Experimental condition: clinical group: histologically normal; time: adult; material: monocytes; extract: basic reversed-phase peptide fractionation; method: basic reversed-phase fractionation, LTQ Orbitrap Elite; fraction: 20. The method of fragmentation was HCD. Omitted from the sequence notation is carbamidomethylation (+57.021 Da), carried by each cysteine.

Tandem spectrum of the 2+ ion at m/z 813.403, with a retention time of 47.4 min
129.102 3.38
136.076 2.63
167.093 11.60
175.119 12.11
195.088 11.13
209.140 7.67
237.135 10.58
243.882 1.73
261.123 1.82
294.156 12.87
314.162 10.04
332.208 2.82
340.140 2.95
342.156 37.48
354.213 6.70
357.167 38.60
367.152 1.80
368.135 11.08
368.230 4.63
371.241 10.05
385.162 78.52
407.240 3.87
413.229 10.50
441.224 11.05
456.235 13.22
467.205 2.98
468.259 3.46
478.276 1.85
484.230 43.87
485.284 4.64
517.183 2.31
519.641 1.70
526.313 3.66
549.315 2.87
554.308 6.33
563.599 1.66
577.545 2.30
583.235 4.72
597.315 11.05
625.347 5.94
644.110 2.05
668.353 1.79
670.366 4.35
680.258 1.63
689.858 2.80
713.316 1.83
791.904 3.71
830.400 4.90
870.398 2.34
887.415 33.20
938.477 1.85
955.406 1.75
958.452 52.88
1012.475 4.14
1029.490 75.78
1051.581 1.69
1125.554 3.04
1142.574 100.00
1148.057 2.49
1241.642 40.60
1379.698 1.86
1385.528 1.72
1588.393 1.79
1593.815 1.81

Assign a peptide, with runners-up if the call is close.
[Carbamyl]-FGHVLAAGCGQNPVR - 0.99

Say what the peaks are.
{"int. GH-CO": 167.09, "y1": 175.12, "int. GH": 195.09, "int. HV-CO": 209.14, "int. HV": 237.14, "int. GHV": 294.16, "y3-NH3": 354.21, "a3": 357.17, "b3-H2O": 367.15, "y3": 371.24, "b3": 385.16, "int. GHVL": 407.24, "a4": 456.24, "y4-NH3": 468.26, "b4": 484.23, "y4": 485.28, "b5": 597.32, "b6": 668.35, "y6": 670.37, "y13^2": 689.86, "y7": 830.40, "y8-NH3": 870.40, "y8": 887.42, "y9": 958.45, "y10": 1029.49, "y11-NH3": 1125.55, "y11": 1142.57, "y12": 1241.64}

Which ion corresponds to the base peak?
m/z 1142.574 is identified as y11, representing the last 11 residues (LAAGCGQNPVR), charge 1+.